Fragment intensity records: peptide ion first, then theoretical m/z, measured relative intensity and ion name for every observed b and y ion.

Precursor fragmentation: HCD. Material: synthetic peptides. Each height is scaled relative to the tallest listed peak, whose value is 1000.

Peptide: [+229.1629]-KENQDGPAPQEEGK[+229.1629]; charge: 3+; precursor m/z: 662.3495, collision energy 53
376.276|400 y1
433.297|1000 y2
487.308|650 b2
562.340|560 y3
601.351|350 b3
691.382|440 y4
729.409|120 b4
819.441|90 y5
844.436|230 b5
901.458|220 b6
916.494|120 y6

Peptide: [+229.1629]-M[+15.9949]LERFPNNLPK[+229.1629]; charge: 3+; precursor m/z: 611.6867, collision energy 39
237.168|90 y2^2
376.276|200 y1
377.206|20 b1
388.220|30 b4^2
456.279|20 y6^2
473.328|1000 y2
490.290|20 b2
529.813|20 y7^2
586.413|90 y3
607.864|100 y8^2
619.332|20 b3
624.324|30 b8^2
672.385|80 y9^2
728.927|120 y10^2
814.498|50 y5
911.551|90 y6
1058.620|30 y7

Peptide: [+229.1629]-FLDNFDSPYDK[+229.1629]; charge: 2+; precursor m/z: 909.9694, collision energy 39
376.276|1000 y1
377.239|440 b1
490.323|240 b2
491.303|170 y2
605.350|670 b3
654.366|60 y3
719.393|190 b4
751.419|380 y4
838.451|500 y5
866.461|80 b5
953.478|60 y6
981.488|460 b6
1068.520|110 b7
1100.546|40 y7
1214.589|90 y8
1329.616|50 y9
1443.663|80 b10

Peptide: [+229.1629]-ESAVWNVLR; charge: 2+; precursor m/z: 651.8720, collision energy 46
175.119|840 y1
288.203|120 y2
359.213|270 b1
387.271|70 y3
446.245|380 b2
501.314|60 y4
517.282|1000 b3
616.350|1000 b4
687.394|60 y5
786.462|30 y6
802.430|180 b5
857.499|30 y7
916.473|170 b6
944.531|90 y8

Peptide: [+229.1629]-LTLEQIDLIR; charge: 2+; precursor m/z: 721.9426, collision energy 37
175.119|650 y1
288.203|70 y2
343.254|600 b1
401.287|1000 y3
444.302|260 b2
516.314|70 y4
629.398|50 y5
686.429|370 b4
757.457|170 y6
814.487|340 b5
886.499|110 y7
927.571|80 b6
999.583|130 y8
1042.598|560 b7
1100.631|330 y9
1155.682|130 b8
1268.766|70 b9

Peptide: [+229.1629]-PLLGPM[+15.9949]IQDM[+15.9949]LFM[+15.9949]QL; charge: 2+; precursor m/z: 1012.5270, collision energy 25
260.160|420 y2
407.196|1000 y3
440.307|432 b2
553.391|790 b3
554.264|358 y4
610.413|272 b4
667.348|123 y5
814.384|74 y6
854.501|210 b6
929.411|49 y7
967.585|518 b7
1057.469|49 y8
1095.643|506 b8
1210.670|210 b9
1357.706|321 b10
1470.790|555 b11
1617.858|445 b12
1764.894|111 b13

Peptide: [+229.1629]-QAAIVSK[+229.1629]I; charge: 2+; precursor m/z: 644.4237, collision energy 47
358.229|910 b1
429.266|760 b2
489.360|120 y2
500.303|1000 b3
576.392|230 y3
613.387|390 b4
675.460|150 y4
712.456|120 b5
788.544|40 y5
799.488|40 b6
859.581|30 y6
930.619|30 y7

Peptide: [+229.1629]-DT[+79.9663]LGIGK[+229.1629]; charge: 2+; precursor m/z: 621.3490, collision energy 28
345.197|400 b1
376.276|240 y1
433.297|370 y2
526.211|630 b2
546.381|150 y3
603.403|570 y4
639.295|110 b3
696.317|100 b4
716.487|1000 y5
809.401|150 b5
897.501|100 y6

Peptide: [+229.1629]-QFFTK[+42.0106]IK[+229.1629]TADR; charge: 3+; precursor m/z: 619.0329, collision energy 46
120.081|360 imm F
175.119|1000 y1
290.146|50 y2
358.229|700 b1
361.183|60 y3
410.248|30 y5^2
462.231|150 y4
505.297|350 b2
602.367|30 y8^2
652.366|200 b3
675.901|30 y9^2
697.434|30 b7^2
749.435|40 y10^2
753.413|190 b4
819.489|60 y5
923.519|150 b5
932.573|30 y6
1036.603|60 b6
1102.678|50 y7
1203.726|60 y8
1350.794|30 y9

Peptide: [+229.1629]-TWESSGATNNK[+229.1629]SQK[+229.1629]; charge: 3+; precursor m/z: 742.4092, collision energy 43
331.218|1000 b1
376.276|660 y1
474.816|50 y4^2
504.334|200 y2
517.297|320 b2
531.837|80 y5^2
588.859|60 y6^2
591.366|560 y3
639.383|50 y7^2
646.340|490 b3
703.412|50 y9^2
733.372|210 b4
746.928|50 y10^2
790.444|60 y11^2
820.404|100 b5
877.425|150 b6
948.462|140 b7
1049.510|50 b8
1163.553|70 b9
1277.596|60 b10

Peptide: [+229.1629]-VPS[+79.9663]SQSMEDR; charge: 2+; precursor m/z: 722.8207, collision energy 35
175.119|510 y1
290.146|210 y2
329.239|1000 b1
419.188|20 y3
426.291|20 b2
550.229|20 y4
637.261|60 y5
765.320|20 y6
852.352|100 y7
1116.403|20 y9

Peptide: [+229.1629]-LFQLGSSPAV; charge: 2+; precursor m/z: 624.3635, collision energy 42
118.086|30 y1
189.123|120 y2
286.176|500 y3
343.254|550 b1
373.208|30 y4
490.323|480 b2
618.381|1000 b3
731.465|270 b4
788.487|330 b5
875.519|220 b6
962.551|100 b7